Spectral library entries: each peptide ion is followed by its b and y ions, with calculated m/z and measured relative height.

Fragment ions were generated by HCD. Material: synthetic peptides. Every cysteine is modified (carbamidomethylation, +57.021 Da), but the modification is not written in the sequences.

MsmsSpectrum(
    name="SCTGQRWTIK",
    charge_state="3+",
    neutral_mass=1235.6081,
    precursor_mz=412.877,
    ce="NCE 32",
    peak_list=[
    (147.113,95,"y1"),
    (248.070,28,"b2"),
    (260.197,25,"y2"),
    (352.216,2,"y5(2+)"),
    (361.245,7,"y3"),
    (416.245,8,"y6(2+)"),
    (444.756,46,"y7(2+)"),
    (495.280,100,"y8(2+)"),
    (547.324,5,"y4"),
    (575.295,29,"y9(2+)"),
    (690.299,2,"b6"),
    (703.425,6,"y5"),
    (831.484,3,"y6"),
    (888.505,14,"y7"),
    (977.426,4,"b8"),
    (989.553,3,"y8")
]
)

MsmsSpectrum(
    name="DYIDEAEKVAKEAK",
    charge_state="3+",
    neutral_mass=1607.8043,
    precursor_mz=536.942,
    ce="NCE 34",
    peak_list=[
    (147.113,15,"y1"),
    (218.150,37,"y2"),
    (273.666,1,"y5(2+)"),
    (279.098,47,"b2"),
    (323.200,1,"y6(2+)"),
    (347.193,8,"y3"),
    (387.248,4,"y7(2+)"),
    (392.182,3,"b3"),
    (451.769,3,"y8(2+)"),
    (475.287,6,"y4"),
    (487.287,15,"y9(2+)"),
    (507.209,1,"b4"),
    (546.325,12,"y5"),
    (551.809,26,"y10(2+)"),
    (609.322,89,"y11(2+)"),
    (645.393,12,"y6"),
    (665.864,100,"y12(2+)"),
    (696.338,1,"b12(2+)"),
    (747.396,3,"y13(2+)"),
    (773.488,7,"y7"),
    (902.531,4,"y8"),
    (973.568,4,"y9"),
    (1102.610,1,"y10"),
    (1217.637,1,"y11")
]
)

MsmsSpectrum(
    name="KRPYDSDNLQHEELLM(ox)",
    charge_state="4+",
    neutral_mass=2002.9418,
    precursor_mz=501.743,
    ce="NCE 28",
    peak_list=[
    (166.053,100,"y1"),
    (279.137,10,"y2"),
    (330.677,3,"b5(2+)"),
    (431.706,4,"b7(2+)"),
    (495.236,9,"b12(3+)"),
    (538.250,39,"b13(3+)"),
    (545.270,4,"b9(2+)"),
    (575.945,16,"b14(3+)"),
    (660.346,4,"b5"),
    (677.829,5,"b11(2+)"),
    (742.350,6,"b12(2+)"),
    (806.871,67,"b13(2+)"),
    (863.413,75,"b14(2+)")
]
)

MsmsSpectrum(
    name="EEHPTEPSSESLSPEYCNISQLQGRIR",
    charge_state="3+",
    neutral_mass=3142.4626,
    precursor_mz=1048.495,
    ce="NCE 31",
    peak_list=[
    (175.119,8,"y1"),
    (259.092,1,"b2"),
    (288.203,2,"y2"),
    (371.738,1,"y6(2+)"),
    (396.151,87,"b3"),
    (479.283,1,"y8(2+)"),
    (493.204,2,"b4"),
    (501.326,1,"y4"),
    (535.825,1,"y9(2+)"),
    (592.847,1,"y10(2+)"),
    (594.252,4,"b5"),
    (629.384,1,"y5"),
    (672.862,2,"y11(2+)"),
    (723.294,15,"b6"),
    (754.394,7,"y12(2+)"),
    (818.915,1,"y13(2+)"),
    (867.441,11,"y14(2+)"),
    (910.957,7,"y15(2+)"),
    (967.499,3,"y16(2+)"),
    (1011.015,12,"y17(2+)"),
    (1075.537,3,"y18(2+)"),
    (1119.053,4,"y19(2+)"),
    (1123.454,1,"b10"),
    (1162.569,5,"y20(2+)"),
    (1211.095,89,"y21(2+)"),
    (1275.616,11,"y22(2+)"),
    (1323.570,1,"b12"),
    (1326.140,16,"y23(2+)"),
    (1374.667,100,"y24(2+)"),
    (1410.602,1,"b13"),
    (1443.196,1,"y25(2+)"),
    (1507.780,1,"y12")
]
)

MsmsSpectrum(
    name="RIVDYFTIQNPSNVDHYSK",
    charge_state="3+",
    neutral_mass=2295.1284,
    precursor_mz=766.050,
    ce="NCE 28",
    peak_list=[
    (147.113,16,"y1"),
    (199.108,10,"y3(2+)"),
    (234.145,16,"y2"),
    (448.237,22,"b7(2+)"),
    (484.288,16,"b4"),
    (523.749,44,"y9(2+)"),
    (534.267,21,"y4"),
    (580.770,16,"y10(2+)"),
    (647.351,21,"b5"),
    (649.294,15,"y5"),
    (701.341,19,"y12(2+)"),
    (748.362,38,"y6"),
    (794.420,48,"b6"),
    (862.405,20,"y7"),
    (895.467,83,"b7"),
    (949.437,17,"y8"),
    (1008.551,52,"b8"),
    (1046.490,100,"y9"),
    (1136.610,27,"b9"),
    (1160.533,34,"y10"),
    (1250.653,26,"b10")
]
)

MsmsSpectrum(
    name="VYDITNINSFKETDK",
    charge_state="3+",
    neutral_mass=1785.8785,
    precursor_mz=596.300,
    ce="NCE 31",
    peak_list=[
    (147.113,62,"y1"),
    (262.140,11,"y2"),
    (263.139,30,"b2"),
    (363.187,7,"y3"),
    (378.166,34,"b3"),
    (492.230,16,"y4"),
    (541.280,11,"y9(2+)"),
    (592.298,13,"b5"),
    (598.301,35,"y10(2+)"),
    (620.325,12,"y5"),
    (648.825,75,"y11(2+)"),
    (705.367,48,"y12(2+)"),
    (762.881,100,"y13(2+)"),
    (763.380,83,"b13(2+)"),
    (767.393,11,"y6"),
    (844.412,53,"y14(2+)"),
    (854.425,23,"y7"),
    (968.468,48,"y8"),
    (1081.552,12,"y9"),
    (1195.595,18,"y10"),
    (1296.643,13,"y11")
]
)

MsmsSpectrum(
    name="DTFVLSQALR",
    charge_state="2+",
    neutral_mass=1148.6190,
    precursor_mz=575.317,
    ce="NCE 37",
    peak_list=[
    (175.119,23,"y1"),
    (217.082,21,"b2"),
    (287.669,1,"y5(2+)"),
    (288.203,6,"y2"),
    (344.211,1,"y6(2+)"),
    (359.240,8,"y3"),
    (364.150,20,"b3"),
    (463.219,6,"b4"),
    (487.299,11,"y4"),
    (574.331,64,"y5"),
    (576.303,1,"b5"),
    (687.415,100,"y6"),
    (786.483,40,"y7"),
    (933.552,15,"y8")
]
)

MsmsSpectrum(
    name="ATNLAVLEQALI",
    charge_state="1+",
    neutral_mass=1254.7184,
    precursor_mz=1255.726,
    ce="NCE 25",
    peak_list=[
    (400.219,8,"b4"),
    (444.282,8,"y4"),
    (471.256,21,"b5"),
    (570.325,54,"b6"),
    (683.409,30,"b7"),
    (812.451,34,"b8"),
    (940.510,30,"b9"),
    (1011.547,100,"b10"),
    (1124.631,28,"b11")
]
)

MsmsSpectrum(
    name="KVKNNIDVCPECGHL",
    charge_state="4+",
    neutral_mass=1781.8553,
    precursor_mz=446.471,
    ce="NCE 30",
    peak_list=[
    (132.102,11,"y1"),
    (228.171,6,"b2"),
    (243.610,6,"y4(2+)"),
    (269.161,37,"y2"),
    (326.182,22,"y3"),
    (349.221,3,"b6(2+)"),
    (356.658,63,"y6(2+)"),
    (406.735,98,"b7(2+)"),
    (436.673,2,"y7(2+)"),
    (456.269,81,"b8(2+)"),
    (486.207,100,"y8(2+)"),
    (486.213,100,"y4"),
    (536.284,33,"b9(2+)"),
    (584.352,6,"b5"),
    (615.255,22,"y5"),
    (649.332,2,"b11(2+)"),
    (697.436,9,"b6"),
    (712.308,80,"y6"),
    (714.306,8,"y12(2+)"),
    (812.462,24,"b7"),
    (911.531,10,"b8")
]
)

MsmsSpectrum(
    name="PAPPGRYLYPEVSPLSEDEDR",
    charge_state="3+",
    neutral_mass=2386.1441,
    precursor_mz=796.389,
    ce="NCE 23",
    peak_list=[
    (169.097,55,"b2"),
    (175.119,13,"y1"),
    (266.150,7,"b3"),
    (290.146,5,"y2"),
    (419.188,7,"y3"),
    (426.740,2,"b8(2+)"),
    (480.717,62,"y8(2+)"),
    (508.272,20,"b9(2+)"),
    (524.233,33,"y9(2+)"),
    (534.215,4,"y4"),
    (556.798,6,"b10(2+)"),
    (573.767,4,"y10(2+)"),
    (621.319,26,"b11(2+)"),
    (663.258,5,"y5"),
    (670.854,29,"b12(2+)"),
    (686.815,61,"y12(2+)"),
    (714.370,31,"b13(2+)"),
    (750.290,23,"y6"),
    (768.347,12,"y13(2+)"),
    (819.438,4,"b15(2+)"),
    (852.473,8,"b8"),
    (862.954,2,"b16(2+)"),
    (863.374,10,"y7"),
    (960.427,85,"y8"),
    (984.989,2,"b18(2+)"),
    (1012.982,5,"y17(2+)"),
    (1015.536,30,"b9"),
    (1047.459,49,"y9"),
    (1061.508,52,"y18(2+)"),
    (1110.034,100,"y19(2+)"),
    (1145.553,15,"y20(2+)"),
    (1146.527,22,"y10"),
    (1241.631,10,"b11"),
    (1275.570,4,"y11"),
    (1340.700,7,"b12"),
    (1372.623,15,"y12"),
    (1427.732,6,"b13")
]
)

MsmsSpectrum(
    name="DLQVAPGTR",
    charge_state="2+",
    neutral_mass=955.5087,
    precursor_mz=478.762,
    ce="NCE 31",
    peak_list=[
    (175.119,11,"y1"),
    (215.624,22,"y4(2+)"),
    (229.118,32,"b2"),
    (251.143,6,"y5(2+)"),
    (333.188,5,"y3"),
    (357.177,37,"b3"),
    (364.706,2,"y7(2+)"),
    (430.241,73,"y4"),
    (456.245,8,"b4"),
    (501.278,94,"y5"),
    (600.346,100,"y6"),
    (728.405,43,"y7")
]
)